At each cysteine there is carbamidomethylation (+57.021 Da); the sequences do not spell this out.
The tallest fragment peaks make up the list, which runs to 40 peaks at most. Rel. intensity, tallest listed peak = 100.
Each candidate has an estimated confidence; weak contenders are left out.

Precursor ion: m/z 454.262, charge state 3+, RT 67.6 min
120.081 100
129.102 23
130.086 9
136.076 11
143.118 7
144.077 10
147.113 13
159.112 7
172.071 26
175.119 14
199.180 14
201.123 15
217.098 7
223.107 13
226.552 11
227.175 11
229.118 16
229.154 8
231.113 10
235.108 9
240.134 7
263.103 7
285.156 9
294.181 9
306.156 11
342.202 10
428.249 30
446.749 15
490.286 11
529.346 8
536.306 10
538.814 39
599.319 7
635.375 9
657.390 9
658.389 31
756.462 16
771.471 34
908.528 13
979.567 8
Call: NGLPAHLEQLLR
Probability correct: 50%
Lower-ranked matches: NGLPAHLEQLIR 50%
Observed mass: 1359.764 Da
Annotated peaks (best match):
mz,ion
144.077,a2
172.071,b2
175.119,y1
285.156,b3
306.156,PAH internal
490.286,y8²⁺
529.346,y4
538.814,y9²⁺
658.389,y5
771.471,y6
908.528,y7
979.567,y8

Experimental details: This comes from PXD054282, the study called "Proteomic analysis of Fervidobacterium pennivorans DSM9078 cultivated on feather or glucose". Origin (species): Fervidobacterium pennivorans DSM 9078. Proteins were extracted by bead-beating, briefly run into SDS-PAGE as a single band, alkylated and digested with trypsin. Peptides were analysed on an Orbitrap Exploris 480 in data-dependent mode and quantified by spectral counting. Conditions of this sample: strain: DSM 9078; genome: CP003260. Digestion enzyme: trypsin. MS instrument: Orbitrap Exploris 480.